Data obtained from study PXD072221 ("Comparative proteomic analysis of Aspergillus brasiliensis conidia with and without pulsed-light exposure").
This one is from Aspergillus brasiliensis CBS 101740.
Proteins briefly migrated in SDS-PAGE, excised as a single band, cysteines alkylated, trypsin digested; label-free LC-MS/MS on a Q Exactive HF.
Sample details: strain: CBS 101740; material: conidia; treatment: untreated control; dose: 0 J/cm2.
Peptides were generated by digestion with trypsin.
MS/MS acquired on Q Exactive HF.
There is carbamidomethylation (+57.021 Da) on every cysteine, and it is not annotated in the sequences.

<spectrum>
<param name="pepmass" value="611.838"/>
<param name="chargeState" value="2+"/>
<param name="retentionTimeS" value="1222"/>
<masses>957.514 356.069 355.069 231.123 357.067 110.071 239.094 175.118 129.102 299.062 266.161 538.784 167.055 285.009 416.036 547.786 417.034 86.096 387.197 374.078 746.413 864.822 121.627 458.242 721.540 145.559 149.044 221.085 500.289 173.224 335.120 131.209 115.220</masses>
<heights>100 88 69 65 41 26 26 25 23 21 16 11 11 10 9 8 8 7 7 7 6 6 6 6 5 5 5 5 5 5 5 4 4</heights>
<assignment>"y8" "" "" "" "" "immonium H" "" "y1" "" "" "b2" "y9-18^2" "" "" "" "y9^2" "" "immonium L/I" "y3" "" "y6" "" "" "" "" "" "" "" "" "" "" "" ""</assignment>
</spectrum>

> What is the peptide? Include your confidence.
KHPNFVLPDR (confidence 0.99)

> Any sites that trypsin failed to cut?
1; cleavage was missed after K1.